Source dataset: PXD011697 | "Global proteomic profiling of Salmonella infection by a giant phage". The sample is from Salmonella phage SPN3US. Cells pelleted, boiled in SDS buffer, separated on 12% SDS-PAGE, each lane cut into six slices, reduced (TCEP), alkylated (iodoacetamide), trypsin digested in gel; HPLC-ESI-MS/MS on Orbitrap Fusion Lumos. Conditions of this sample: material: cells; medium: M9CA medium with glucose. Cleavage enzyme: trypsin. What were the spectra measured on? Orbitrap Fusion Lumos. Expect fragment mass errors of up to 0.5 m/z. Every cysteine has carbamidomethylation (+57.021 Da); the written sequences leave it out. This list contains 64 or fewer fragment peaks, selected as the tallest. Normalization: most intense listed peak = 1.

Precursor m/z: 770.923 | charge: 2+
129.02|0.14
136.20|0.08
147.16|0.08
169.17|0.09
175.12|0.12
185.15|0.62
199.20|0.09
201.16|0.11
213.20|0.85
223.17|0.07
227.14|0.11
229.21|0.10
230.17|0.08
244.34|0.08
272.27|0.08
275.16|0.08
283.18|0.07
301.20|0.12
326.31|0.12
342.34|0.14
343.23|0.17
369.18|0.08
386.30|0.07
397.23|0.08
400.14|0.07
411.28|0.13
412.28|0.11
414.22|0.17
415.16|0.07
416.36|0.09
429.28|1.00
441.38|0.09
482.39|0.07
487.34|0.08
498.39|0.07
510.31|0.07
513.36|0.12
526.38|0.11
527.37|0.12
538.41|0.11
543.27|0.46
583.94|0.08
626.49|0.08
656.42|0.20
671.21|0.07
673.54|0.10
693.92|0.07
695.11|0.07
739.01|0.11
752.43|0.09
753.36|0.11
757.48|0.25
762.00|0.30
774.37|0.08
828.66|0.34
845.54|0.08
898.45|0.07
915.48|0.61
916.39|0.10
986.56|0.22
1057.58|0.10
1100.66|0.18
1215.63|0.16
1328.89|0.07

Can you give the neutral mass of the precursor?
From (m/z − 1.00728) × 2 we get 1539.831 Da.

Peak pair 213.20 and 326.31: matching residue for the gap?
Between the peaks lies a gap of 113.11, matching leucine or isoleucine (L/I), for which the residue mass is 113.08.

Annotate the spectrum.
y1 (147.16), y2 (275.16), y4 (429.28), y5 (543.27), y6 (656.42), y7 (757.48), y8 (828.66), y9 (915.48), y10 (986.56), y11 (1100.66), y12 (1215.63), y13 (1328.89), b2 (213.20), b3 (326.31), b4 (441.38), b6 (626.49), y4-H2O (411.28), y5-NH3 (526.38), y9-NH3 (898.45), b5-NH3 (538.41), a2 (185.15), a5 (527.37), prec-H2O^2+ (762.00), y9 isotope (916.39)

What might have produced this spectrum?
VLLDNASATINPGQK (prob. 99%)